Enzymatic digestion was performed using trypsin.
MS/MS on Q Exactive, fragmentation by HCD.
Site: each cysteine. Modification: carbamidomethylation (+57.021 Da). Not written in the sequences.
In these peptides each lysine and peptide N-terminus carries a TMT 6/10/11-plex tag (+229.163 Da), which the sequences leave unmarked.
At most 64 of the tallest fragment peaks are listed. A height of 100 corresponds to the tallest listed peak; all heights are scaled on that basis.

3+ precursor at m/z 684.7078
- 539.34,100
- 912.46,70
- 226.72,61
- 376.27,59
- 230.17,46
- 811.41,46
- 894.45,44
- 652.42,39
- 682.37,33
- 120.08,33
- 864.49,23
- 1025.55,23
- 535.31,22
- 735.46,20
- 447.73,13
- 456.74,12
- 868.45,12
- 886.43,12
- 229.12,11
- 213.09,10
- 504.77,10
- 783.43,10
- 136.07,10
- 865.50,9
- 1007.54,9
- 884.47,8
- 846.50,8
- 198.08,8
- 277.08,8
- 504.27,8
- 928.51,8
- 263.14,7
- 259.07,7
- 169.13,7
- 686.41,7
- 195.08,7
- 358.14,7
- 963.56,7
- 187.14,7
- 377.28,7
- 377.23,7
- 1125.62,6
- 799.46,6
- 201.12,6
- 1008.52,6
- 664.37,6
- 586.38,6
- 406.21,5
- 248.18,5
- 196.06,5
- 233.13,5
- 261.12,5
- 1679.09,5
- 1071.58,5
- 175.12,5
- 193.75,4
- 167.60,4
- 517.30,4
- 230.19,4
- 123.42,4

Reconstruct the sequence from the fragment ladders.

The precursor at m/z 684.7078, charge 3+, has a neutral mass of 2051.102 Da.

Reading from the C-terminal end, the y series starts at water plus a proton (19.018):
y1 376.27: +357.25 = K(+229.16)
y2 539.34: +163.07 = Y
y3 652.42: +113.08 = L/I
y4 799.46: +147.04 = M(+15.99)
Difference between MH+ and the last y ion: 1252.65 = an open gap

b series, read from the N-terminus, beginning at a proton (1.007):
b? 535.31: +534.30 = an open gap
b? 682.37: +147.06 = F
b? 811.41: +129.04 = E
b? 912.46: +101.05 = T
b? 1025.55: +113.09 = L/I

The complement of y 799.46 lies 228.11 from b 1025.55: possibly D + L/I, or E + V, or M + P

From these steps alone: <534.30>FETL<228.11>M(ox)LYK. L is written for L/I.

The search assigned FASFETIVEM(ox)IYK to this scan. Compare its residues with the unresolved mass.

The gap of 534.30 is (tmt)-FAS, calculated 534.300.
The gap of 228.11 is VE, calculated 228.111.
Its calculated mass is 2051.105 Da, and the precursor gives 2051.102.

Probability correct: 99%
Fragment ions: y1 at 376.27, y2 at 539.34, y3 at 652.42, y4 at 799.46, b3 at 535.31, b4 at 682.37, b5 at 811.41, b6 at 912.46, b7 at 1025.55, y4-CH4SO at 735.46, y5-CH4SO at 864.49, y6-CH4SO at 963.56, b3-H2O at 517.30, b4-H2O at 664.37, b6-H2O at 894.45, b7-H2O at 1007.54, a6 at 884.47, internal VE-CO at 201.12, internal VE at 229.12, internal M(ox)I-CO at 233.13, internal EM(ox)-H2O at 259.07, internal M(ox)I at 261.12, internal EM(ox) at 277.08, imm(F) at 120.08, imm(Y) at 136.07, tag ion at 230.17, y1 isotope at 377.28, y5-CH4SO isotope at 865.50